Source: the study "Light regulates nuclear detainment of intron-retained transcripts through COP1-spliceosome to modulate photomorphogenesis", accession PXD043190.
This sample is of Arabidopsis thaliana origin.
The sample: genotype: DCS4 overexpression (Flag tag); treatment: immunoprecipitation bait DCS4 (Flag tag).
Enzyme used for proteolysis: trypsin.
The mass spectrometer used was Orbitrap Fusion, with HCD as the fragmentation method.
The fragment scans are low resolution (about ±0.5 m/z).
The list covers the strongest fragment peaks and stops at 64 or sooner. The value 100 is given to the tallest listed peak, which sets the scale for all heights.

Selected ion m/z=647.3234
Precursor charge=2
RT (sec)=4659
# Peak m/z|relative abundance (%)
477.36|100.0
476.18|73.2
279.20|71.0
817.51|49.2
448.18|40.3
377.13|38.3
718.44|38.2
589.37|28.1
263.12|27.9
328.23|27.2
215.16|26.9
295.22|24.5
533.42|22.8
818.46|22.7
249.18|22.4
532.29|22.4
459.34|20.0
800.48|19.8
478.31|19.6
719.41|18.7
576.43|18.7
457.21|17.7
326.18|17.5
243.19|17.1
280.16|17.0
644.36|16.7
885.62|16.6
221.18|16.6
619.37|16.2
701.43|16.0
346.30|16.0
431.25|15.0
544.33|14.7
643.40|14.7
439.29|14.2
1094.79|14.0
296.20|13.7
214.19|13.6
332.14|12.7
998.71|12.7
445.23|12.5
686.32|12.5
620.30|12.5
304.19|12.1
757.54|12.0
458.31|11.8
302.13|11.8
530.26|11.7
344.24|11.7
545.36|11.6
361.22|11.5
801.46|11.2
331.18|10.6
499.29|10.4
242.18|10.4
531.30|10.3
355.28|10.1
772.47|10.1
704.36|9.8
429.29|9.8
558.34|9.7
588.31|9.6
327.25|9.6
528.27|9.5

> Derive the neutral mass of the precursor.
Computed: 1292.632 Da. Method: (m/z − 1.00728) × 2.

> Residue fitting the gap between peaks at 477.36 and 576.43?
The match is valine (V): gap 99.07, residue mass 99.07.

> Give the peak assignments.
263.12: b2, 279.20: y2, 377.13: b3, 448.18: a4, 459.34: y4-H2O or b4-NH3, 476.18: b4, 477.36: y4, 478.31: y4 isotope, 576.43: y5, 589.37: b5, 718.44: b6, 719.41: b6 isotope, 800.48: y7-H2O or b7-NH3, 817.51: b7

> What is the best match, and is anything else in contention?
DM(ox)NVIEVPTFL
ID confidence: confident